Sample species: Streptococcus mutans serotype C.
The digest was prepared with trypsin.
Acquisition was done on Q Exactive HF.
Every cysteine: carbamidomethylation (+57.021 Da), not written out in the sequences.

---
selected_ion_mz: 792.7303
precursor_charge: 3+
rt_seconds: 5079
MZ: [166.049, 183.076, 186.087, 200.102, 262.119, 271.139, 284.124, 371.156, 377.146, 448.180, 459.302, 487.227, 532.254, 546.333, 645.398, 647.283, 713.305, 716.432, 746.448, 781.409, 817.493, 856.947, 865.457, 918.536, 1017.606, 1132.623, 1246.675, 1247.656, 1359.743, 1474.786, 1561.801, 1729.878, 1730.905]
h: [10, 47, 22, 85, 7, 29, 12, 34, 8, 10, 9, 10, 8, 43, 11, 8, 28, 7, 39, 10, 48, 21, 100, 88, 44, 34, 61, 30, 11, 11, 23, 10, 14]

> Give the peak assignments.
459.30 -> y4 | 546.33 -> y5 +S | 645.40 -> y6 +V | 746.45 -> y7 +T | 817.49 -> y8 +A | 918.54 -> y9 +T | 1017.61 -> y10 +V | 1132.62 -> y11 +D | 1246.68 -> y12 +N | 1359.74 -> y13 +I | 1474.79 -> y14 +D | 1561.80 -> y15 +S | 781.41 -> y15^2+ | 1729.88 -> y17 +PA | 865.46 -> y17^2+ | 200.10 -> b2 +AQ | 271.14 -> b3 +A | 532.25 -> b5 +NF | 647.28 -> b6 +D | 856.95 -> y17-NH3^2+ | 183.08 -> b2-NH3 | 186.09 -> internal AN | 262.12 -> internal NF | 284.12 -> internal DPA | 371.16 -> internal DPAS | 377.15 -> internal NFD | 448.18 -> internal ANFD

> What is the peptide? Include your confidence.
AQANFDPASDINDVTATVSGVRK
Confidence in the match: almost certain

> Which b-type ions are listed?
b2, b3, b5 and b6.

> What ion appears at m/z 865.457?
The signal at m/z 865.457 is annotated y17^2+: the last 17 residues (PASDINDVTATVSGVRK), charge 2+.